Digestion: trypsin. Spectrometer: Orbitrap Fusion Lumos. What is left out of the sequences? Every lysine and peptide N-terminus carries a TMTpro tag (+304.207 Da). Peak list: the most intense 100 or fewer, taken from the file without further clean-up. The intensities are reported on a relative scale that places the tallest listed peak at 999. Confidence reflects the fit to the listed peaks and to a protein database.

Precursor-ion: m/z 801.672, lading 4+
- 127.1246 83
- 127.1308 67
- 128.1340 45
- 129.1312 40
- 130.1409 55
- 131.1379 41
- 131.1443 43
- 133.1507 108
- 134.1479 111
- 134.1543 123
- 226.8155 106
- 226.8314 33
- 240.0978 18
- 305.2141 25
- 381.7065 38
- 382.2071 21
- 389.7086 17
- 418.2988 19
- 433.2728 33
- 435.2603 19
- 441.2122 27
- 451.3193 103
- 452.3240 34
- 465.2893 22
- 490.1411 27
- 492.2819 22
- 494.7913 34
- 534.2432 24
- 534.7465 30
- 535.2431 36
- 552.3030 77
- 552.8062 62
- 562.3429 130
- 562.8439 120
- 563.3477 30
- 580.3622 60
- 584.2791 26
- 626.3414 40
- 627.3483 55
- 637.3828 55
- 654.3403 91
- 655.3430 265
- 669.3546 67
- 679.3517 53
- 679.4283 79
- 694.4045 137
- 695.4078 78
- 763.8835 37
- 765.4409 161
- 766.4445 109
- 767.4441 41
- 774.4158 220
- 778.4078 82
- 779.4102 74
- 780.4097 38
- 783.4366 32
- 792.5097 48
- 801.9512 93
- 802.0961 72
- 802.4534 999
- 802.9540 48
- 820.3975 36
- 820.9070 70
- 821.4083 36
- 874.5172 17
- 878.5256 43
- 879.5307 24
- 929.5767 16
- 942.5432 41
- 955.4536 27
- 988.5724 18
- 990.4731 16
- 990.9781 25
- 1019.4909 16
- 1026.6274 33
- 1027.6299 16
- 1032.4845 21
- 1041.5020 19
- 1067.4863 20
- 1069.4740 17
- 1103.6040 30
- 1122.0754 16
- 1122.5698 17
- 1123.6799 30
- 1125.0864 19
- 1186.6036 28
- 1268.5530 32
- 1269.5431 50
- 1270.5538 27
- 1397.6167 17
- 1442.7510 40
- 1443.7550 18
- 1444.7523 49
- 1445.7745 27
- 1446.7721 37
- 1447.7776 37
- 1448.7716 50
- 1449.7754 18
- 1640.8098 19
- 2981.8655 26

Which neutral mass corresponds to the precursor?
By the relation M = (m/z − 1.00728) × 4, M is 3202.659 Da.

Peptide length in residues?
Length: 24 residues.

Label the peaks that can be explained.
| m/z | ion |
|---|---|
| 127.1246 | reporter ion |
| 127.1308 | reporter ion |
| 128.1340 | reporter ion |
| 129.1312 | reporter ion |
| 130.1409 | reporter ion |
| 131.1379 | reporter ion |
| 131.1443 | reporter ion |
| 133.1507 | reporter ion |
| 134.1479 | reporter ion |
| 134.1543 | reporter ion |
| 305.2141 | cleaved tag |
| 381.7065 | b4^2+ |
| 382.2071 | b4^2+ iso1 |
| 451.3193 | y1 |
| 452.3240 | y1 iso1 |
| 465.2893 | y5^2+ |
| 494.7913 | b6^2+ |
| 552.3030 | b7^2+ |
| 552.8062 | b7^2+ iso1 |
| 562.3429 | y7^2+ |
| 562.8439 | y7^2+ iso1 |
| 563.3477 | y7^2+ iso2 |
| 580.3622 | y2 |
| 669.3546 | b9^2+ |
| 679.4283 | y3 |
| 774.4158 | y12-17^2+ |
| 792.5097 | y4 |
| 820.3975 | b12^2+ |
| 929.5767 | y5 |
| 988.5724 | b6 |
| 990.4731 | b16^2+ |
| 990.9781 | b16^2+ iso1 |
| 1026.6274 | y6 |
| 1027.6299 | y6 iso1 |
| 1032.4845 | b17-17^2+ |
| 1103.6040 | b7 |
| 1123.6799 | y7 |

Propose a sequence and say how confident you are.
RGEDIIDFSMGNPDGATPPHIVEK
Probability correct: 0.99

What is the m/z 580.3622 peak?
The peak at m/z 580.3622 is y2: the last 2 residues (EK), charge 1+.

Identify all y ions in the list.
y1, y2, y3, y4, y5, y6 and y7.

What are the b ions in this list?
b4, b6, b7, b9, b12 and b16.

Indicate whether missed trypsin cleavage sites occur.
1, located after R1.